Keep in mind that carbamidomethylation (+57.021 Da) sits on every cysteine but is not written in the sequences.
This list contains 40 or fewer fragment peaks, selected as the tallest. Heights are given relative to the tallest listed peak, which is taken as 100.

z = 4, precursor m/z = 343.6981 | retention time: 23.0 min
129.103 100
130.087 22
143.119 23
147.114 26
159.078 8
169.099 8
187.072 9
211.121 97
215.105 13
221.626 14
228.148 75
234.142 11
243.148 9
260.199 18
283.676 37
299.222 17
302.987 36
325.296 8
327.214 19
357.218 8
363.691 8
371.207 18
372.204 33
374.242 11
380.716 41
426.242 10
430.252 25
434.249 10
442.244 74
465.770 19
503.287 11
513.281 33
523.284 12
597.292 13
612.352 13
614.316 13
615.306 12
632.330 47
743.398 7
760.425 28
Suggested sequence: ARVDAVKEENLK
Certainty: 99%
Mods: none
Formula: C58H102N18O20
Explained intensity: 85%
Cleavages seen: 11 of 11
Protein match: Short coiled-coil protein (SCOC, Q9UIL1)
Protein positions: 116-127
Organism: Homo sapiens
Order taken from the database: none
Fragment assignments:
129.103 100 y1-18
130.087 22 y1-17
143.119 23 none
147.114 26 y1
159.078 8 internal DA-28
169.099 8 none
187.072 9 internal DA
211.121 97 b2-17
215.105 13 internal VD
221.626 14 b4^2
228.148 75 b2
234.142 11 none
243.148 9 none
260.199 18 y2
283.676 37 none
299.222 17 a3
302.987 36 none
325.296 8 none
327.214 19 b3
357.218 8 y3-17
363.691 8 none
371.207 18 internal RVD
372.204 33 y6-17^2
374.242 11 y3
380.716 41 y6^2
426.242 10 b8-18^2
430.252 25 y7^2
434.249 10 y11^3
442.244 74 b4
465.770 19 y8^2
503.287 11 y4
513.281 33 b5
523.284 12 y9^2
597.292 13 none
612.352 13 b6
614.316 13 y5-18
615.306 12 y5-17
632.330 47 y5
743.398 7 y6-17
760.425 28 y6

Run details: Derived from Homo sapiens. For these spectra the fragmentation method was HCD.